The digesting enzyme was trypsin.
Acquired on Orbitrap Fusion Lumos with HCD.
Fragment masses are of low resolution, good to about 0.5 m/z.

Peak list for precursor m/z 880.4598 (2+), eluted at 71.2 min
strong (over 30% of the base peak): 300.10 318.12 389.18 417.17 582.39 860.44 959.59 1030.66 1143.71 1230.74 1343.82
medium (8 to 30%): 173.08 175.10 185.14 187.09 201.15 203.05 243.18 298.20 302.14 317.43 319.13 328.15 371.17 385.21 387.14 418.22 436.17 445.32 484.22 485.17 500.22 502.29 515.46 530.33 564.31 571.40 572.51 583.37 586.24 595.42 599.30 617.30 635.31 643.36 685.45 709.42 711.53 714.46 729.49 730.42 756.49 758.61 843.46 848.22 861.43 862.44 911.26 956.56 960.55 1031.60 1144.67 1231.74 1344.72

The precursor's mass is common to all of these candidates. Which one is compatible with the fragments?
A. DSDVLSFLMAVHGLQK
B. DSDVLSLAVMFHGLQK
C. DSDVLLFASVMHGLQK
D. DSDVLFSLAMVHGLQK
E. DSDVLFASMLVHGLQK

B (DSDVLSLAVMFHGLQK).

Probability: 99%
Peak labels:
| m/z | ion |
|---|---|
| 175.10 | a2 |
| 185.14 | b2-H2O |
| 203.05 | b2 |
| 300.10 | b3-H2O |
| 318.12 | b3 |
| 389.18 | a4 |
| 417.17 | b4 |
| 418.22 | b4 M+1 |
| 445.32 | y4 |
| 502.29 | a5 |
| 530.33 | b5 |
| 564.31 | y5-H2O |
| 572.51 | y10++ |
| 582.39 | y5 |
| 583.37 | y5 M+1 |
| 599.30 | b6-H2O |
| 617.30 | b6 |
| 711.53 | y6-H2O |
| 729.49 | y6 |
| 730.42 | b7 |
| 843.46 | y7-NH3 |
| 860.44 | y7 |
| 861.43 | y7 M+1 |
| 959.59 | y8 |
| 960.55 | y8 M+1 |
| 1030.66 | y9 |
| 1143.71 | y10 |
| 1144.67 | y10 M+1 |
| 1230.74 | y11 |
| 1231.74 | y11 M+1 |
| 1343.82 | y12 |
| 1344.72 | y12 M+1 |